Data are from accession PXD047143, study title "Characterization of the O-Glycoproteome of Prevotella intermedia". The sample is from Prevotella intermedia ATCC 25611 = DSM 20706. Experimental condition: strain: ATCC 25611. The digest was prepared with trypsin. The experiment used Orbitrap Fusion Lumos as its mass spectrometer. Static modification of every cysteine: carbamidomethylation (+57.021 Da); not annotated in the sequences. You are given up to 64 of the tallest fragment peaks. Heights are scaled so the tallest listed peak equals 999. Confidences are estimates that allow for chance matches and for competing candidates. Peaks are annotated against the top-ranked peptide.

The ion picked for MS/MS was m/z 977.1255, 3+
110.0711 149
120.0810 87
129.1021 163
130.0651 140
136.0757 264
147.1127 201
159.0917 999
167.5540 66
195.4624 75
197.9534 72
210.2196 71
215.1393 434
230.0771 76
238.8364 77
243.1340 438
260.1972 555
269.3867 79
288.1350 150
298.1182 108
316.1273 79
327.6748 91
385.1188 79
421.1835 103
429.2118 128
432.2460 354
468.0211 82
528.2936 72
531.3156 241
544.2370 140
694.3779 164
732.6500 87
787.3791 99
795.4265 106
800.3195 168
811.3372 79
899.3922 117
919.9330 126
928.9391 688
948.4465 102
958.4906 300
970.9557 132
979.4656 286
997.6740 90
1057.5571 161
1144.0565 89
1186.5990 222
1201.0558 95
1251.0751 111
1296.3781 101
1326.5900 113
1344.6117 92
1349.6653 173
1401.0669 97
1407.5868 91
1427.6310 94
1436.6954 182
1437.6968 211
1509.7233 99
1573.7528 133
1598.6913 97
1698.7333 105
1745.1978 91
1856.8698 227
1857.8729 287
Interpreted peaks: y1 +K 147.11 | y2 +L 260.20 | y4 +GD 432.25 | y5 +V 531.32 | y6 +Y 694.38 | y7 +T 795.43 | y8 +Y 958.49 | y9 +V 1057.56 | y10 +E 1186.60 | y11 +Y 1349.67 | y12 +S 1436.70 | y13 +H 1573.75 | y13^2 787.38 | y16 +PGE 1856.87 | y16^2 928.94 | y17^2 +T 979.47 | y22^2 1251.08 | b2 +IE 243.13 | b3 +W 429.21 | y1-H2O 129.10 | y16-H2O^2 919.93 | y17-NH3^2 970.96 | b23-H2O^2 1326.59 | a2 215.14 | DN internal 230.08 | WT internal 288.14 | EW-H2O internal 298.12 | EW internal 316.13 | PGEH internal 421.18 | H immonium 110.07 | Y immonium 136.08 | W immonium 159.09 | y12+i 1437.70 | y16+i 1857.87
Peptide: IEWTDNNVTPGEHSYEVYTYVGDLK - 99%
Modified residues: none
Molecular formula: C132H189N31O45
Mass error: +3.2 ppm